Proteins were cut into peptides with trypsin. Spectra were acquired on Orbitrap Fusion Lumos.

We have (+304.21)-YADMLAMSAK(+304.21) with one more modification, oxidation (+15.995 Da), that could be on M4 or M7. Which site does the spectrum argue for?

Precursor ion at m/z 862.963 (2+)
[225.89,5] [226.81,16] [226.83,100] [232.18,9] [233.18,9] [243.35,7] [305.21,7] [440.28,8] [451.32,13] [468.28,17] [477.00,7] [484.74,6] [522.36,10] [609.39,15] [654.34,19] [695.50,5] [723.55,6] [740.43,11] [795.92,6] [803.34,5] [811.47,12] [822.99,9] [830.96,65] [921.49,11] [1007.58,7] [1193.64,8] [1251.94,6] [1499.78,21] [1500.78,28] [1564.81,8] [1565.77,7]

Agreement with y4 at 740.43 and y5 at 811.47 is found for M4 but not for M7. The modification is assigned to M4: (+304.21)-YADM(+15.99)LAMSAK(+304.21).

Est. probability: 0.99
Peak labels: y1 451.32, y2 522.36, y3 609.39, y4 740.43, y5 811.47, b1 468.28, b3 654.34, y7-CH4SO 1007.58, b6-CH4SO 921.49, a1 440.28, precursor-CH4SO 2+ 830.96, tag ion 305.21